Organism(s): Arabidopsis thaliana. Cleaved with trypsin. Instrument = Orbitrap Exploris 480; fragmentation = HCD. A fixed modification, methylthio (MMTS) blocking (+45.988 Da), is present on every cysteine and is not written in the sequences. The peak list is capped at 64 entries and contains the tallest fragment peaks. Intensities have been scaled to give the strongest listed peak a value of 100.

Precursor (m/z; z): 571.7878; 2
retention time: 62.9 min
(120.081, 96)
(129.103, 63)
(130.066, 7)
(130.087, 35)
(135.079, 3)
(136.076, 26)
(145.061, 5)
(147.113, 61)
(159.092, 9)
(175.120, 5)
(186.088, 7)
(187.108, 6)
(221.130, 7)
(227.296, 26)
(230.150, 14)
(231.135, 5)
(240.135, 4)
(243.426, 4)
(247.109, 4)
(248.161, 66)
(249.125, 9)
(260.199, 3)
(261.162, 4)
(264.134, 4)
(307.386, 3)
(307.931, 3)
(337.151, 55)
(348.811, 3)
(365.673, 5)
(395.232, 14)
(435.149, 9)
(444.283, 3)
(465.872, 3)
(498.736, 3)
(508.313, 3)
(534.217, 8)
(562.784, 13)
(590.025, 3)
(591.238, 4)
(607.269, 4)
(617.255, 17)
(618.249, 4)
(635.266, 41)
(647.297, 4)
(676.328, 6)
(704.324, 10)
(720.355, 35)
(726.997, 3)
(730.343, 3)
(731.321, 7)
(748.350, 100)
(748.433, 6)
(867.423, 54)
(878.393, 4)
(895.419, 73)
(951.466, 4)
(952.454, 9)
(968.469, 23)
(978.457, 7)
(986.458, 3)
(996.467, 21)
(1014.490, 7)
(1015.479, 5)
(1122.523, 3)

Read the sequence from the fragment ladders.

Precursor (2+) at m/z 571.7878: neutral mass 1141.561 Da.

y series, C-terminal residue first, counted from water plus a proton (19.018):
y1 147.113: +128.095 = K
y2 248.161: +101.048 = T
y3 395.232: +147.071 = F
y4 508.313: +113.081 = L/I
Final y -> MH+: 634.26 = unidentified residues

b ions: N-terminus first, starting mass one proton (1.007):
b? 435.149: +434.142 = unidentified residues
b? 534.217: +99.068 = V
b? 635.266: +101.049 = T
b? 748.350: +113.084 = L/I
b? 895.419: +147.069 = F
b? 996.467: +101.048 = T
From the last b ion to the whole peptide (MH+ - H2O): 128.09 = K

These singly charged ions give only part of the sequence: (434.142 Da)VTLFTK. Leu and Ile weigh the same, so both are written L.

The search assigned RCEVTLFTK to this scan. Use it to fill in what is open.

The gap of 434.142 is RC[+45.9877]E, calculated 434.141.
The whole peptide comes to 1141.562 Da, against 1141.561 measured.

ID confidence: very strong, 99%
Fragment matches: imm F (120.081); y_1-H2O+ (129.103); y_1-NH3+ (130.087); y_1+ (147.113); int(FT-CO) (221.130); y_2-H2O+ (230.150); y_2-NH3+ (231.135); y_2+ (248.161); int(FT) (249.125); int(LF) (261.162); b_6-H2O++ (365.673); y_3+ (395.232); b_3+ (435.149); b_8++ (498.736); y_4+ (508.313); b_4+ (534.217); precursor-H2O++ (562.784); a_5+ (607.269); b_5-H2O+ (617.255); b_5+ (635.266); a_6+ (720.355); b_6-H2O+ (730.343); b_6-NH3+ (731.321); b_6+ (748.350); a_7+ (867.423); b_7-NH3+ (878.393); b_7+ (895.419); y_8-H2O+ (968.469); b_8-H2O+ (978.457); b_8+ (996.467)